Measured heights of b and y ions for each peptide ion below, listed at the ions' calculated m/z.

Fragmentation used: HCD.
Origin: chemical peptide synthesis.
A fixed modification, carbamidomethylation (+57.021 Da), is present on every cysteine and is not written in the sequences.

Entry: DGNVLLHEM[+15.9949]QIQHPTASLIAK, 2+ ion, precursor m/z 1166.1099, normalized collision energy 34
147.113 = 13 "y1", 218.150 = 32 "y2", 287.099 = 85 "b3", 386.167 = 60 "b4", 444.318 = 16 "y4"
499.251 = 31 "b5", 531.350 = 27 "y5", 612.335 = 26 "b6", 749.394 = 36 "b7", 800.488 = 100 "y8"
878.437 = 50 "b8", 937.547 = 45 "y9", 944.455 = 26 "b17²⁺", 1000.997 = 21 "b18²⁺", 1178.689 = 18 "y11"
1266.615 = 16 "b11", 1394.673 = 19 "b12", 1531.732 = 24 "b13"

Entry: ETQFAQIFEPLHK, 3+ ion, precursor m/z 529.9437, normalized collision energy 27
147.113 = 10 "y1", 231.098 = 4 "b2", 247.658 = 6 "y4²⁺", 284.172 = 14 "y2", 359.156 = 5 "b3"
385.713 = 17 "y6²⁺", 397.256 = 1 "y3", 442.255 = 17 "y7²⁺", 494.309 = 68 "y4", 506.225 = 3 "b4"
506.285 = 19 "y8²⁺", 541.803 = 56 "y9²⁺", 577.262 = 8 "b5", 615.338 = 68 "y10²⁺", 623.351 = 33 "y5"
679.367 = 19 "y11²⁺", 705.320 = 13 "b6", 729.891 = 3 "y12²⁺", 770.420 = 100 "y6", 818.404 = 6 "b7"
883.504 = 54 "y7", 1011.562 = 8 "y8", 1082.599 = 6 "y9"

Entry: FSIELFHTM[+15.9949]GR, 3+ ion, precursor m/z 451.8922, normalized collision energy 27
232.140 = 4 "y2", 235.108 = 30 "b2", 309.145 = 19 "y5²⁺", 379.176 = 7 "y3", 382.679 = 19 "y6²⁺"
439.221 = 39 "y7²⁺", 477.234 = 3 "b4", 480.223 = 27 "y4", 503.742 = 64 "y8²⁺", 560.284 = 82 "y9²⁺"
603.800 = 100 "y10²⁺", 617.282 = 44 "y5", 764.351 = 32 "y6", 877.435 = 16 "y7", 1006.477 = 13 "y8"

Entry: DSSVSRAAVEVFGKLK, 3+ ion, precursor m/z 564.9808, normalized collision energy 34
147.113 = 17 "y1", 203.066 = 35 "b2", 260.197 = 17 "y2", 290.098 = 5 "b3", 296.694 = 15 "y5²⁺"
316.654 = 3 "b6²⁺", 346.229 = 10 "y6²⁺", 352.172 = 5 "b7²⁺", 387.691 = 10 "b8²⁺", 388.292 = 6 "y3"
389.167 = 1 "b4", 410.750 = 4 "y7²⁺", 437.225 = 4 "b9²⁺", 445.313 = 43 "y4", 460.284 = 6 "y8²⁺"
501.746 = 4 "b10²⁺", 551.280 = 2 "b11²⁺", 592.382 = 80 "y5", 609.372 = 5 "y11²⁺", 632.300 = 3 "b6"
652.888 = 56 "y12²⁺", 691.450 = 38 "y6", 702.422 = 43 "y13²⁺", 703.337 = 6 "b7", 745.938 = 100 "y14²⁺"
773.915 = 2 "b15²⁺", 774.374 = 40 "b8", 789.454 = 8 "y15²⁺", 820.493 = 28 "y7", 873.442 = 19 "b9"
919.561 = 7 "y8", 1002.485 = 28 "b10", 1101.553 = 4 "b11"

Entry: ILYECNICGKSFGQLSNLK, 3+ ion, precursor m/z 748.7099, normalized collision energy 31
147.113 = 11 "y1", 227.175 = 58 "b2", 260.197 = 9 "y2", 374.240 = 10 "y3", 390.239 = 6 "b3"
461.272 = 20 "y4", 519.281 = 2 "b4", 561.319 = 3 "y10²⁺", 574.356 = 14 "y5", 589.830 = 6 "y11²⁺"
669.845 = 21 "y12²⁺", 702.414 = 4 "y6", 726.387 = 10 "y13²⁺", 743.347 = 2 "b12²⁺", 759.436 = 20 "y7"
783.409 = 15 "y14²⁺", 793.355 = 3 "b6", 863.424 = 50 "y15²⁺", 906.504 = 14 "y8", 927.945 = 41 "y16²⁺"
992.966 = 1 "b17²⁺", 993.536 = 32 "y9", 1009.477 = 100 "y17²⁺", 1066.019 = 26 "y18²⁺", 1121.631 = 3 "y10"
1178.653 = 19 "y11", 1338.683 = 27 "y12", 1451.767 = 3 "y13", 1565.810 = 3 "y14"